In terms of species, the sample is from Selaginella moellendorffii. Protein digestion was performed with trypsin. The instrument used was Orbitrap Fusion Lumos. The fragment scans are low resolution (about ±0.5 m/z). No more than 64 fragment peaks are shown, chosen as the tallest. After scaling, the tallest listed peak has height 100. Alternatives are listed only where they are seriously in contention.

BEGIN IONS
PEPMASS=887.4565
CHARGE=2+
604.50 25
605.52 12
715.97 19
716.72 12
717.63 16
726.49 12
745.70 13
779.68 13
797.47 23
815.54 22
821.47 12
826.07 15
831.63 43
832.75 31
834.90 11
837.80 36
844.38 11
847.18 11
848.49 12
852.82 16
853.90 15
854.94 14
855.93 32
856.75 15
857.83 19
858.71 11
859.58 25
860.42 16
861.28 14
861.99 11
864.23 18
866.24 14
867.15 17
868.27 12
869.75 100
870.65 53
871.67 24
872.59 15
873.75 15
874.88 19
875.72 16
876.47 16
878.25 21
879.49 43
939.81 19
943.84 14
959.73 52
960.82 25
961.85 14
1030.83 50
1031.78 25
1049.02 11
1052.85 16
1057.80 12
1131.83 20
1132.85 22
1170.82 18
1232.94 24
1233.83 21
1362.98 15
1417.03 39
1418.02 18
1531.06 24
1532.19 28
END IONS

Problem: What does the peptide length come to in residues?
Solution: Its length is 16 residues.

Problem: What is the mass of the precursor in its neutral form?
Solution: 1772.898 Da = 2 × (m/z − 1.00728).

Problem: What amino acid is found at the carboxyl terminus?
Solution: Lysine (K).

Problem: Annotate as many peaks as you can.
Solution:
mz,ion
604.50,y(5)+
717.63,y(6)+
831.63,y(7)+
959.73,y(8)+
1030.83,y(9)+
1131.83,y(10)+
1232.94,y(11)+
815.54,b(8)+
943.84,b(9)+
1057.80,b(10)+
1170.82,b(11)+
1417.03,b(13)+
1531.06,b(14)+
726.49,b(7)-H2O+
716.72,a(7)+
605.52,y(5)+ isotope
960.82,y(8)+ isotope
1031.78,y(9)+ isotope
1233.83,y(11)+ isotope
1418.02,b(13)+ isotope
1532.19,b(14)+ isotope

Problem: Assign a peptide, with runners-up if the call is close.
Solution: {"IGIEETTAQNIM[Oxidation]VNPK": "near certain, 99%"}